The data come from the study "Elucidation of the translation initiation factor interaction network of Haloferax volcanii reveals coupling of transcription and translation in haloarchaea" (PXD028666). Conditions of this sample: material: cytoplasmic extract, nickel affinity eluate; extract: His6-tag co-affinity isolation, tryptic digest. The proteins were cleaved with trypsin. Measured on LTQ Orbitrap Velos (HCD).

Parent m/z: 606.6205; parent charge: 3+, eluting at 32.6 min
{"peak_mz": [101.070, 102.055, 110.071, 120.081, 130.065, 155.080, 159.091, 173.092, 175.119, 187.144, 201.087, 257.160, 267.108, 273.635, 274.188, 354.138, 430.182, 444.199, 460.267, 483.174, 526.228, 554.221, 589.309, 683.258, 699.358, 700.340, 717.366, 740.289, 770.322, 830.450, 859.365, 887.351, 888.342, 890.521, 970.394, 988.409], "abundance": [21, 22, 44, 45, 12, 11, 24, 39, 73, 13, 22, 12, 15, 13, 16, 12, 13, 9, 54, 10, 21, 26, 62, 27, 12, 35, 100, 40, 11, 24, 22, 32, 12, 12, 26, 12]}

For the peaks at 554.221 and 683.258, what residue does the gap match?
Peak-to-peak difference 129.037; matches glutamate (E), residue mass 129.043.

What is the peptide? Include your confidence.
AETDHEGFTLQEWVR
Reliability: very strong
Other contenders: none in contention

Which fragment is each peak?
175.119 = y1; 274.188 = y2; 460.267 = y3; 589.309 = y4; 717.366 = y5; 830.450 = y6; 201.087 = b2; 554.221 = b5; 683.258 = b6; 740.289 = b7; 887.351 = b8; 988.409 = b9; 257.160 = y2-NH3; 699.358 = y5-H2O; 700.340 = y5-NH3; 970.394 = b9-H2O; 173.092 = a2; 526.228 = a5; 267.108 = int HE; 354.138 = int TDH; 101.070 = immonium Q; 102.055 = immonium E; 110.071 = immonium H; 120.081 = immonium F; 159.091 = immonium W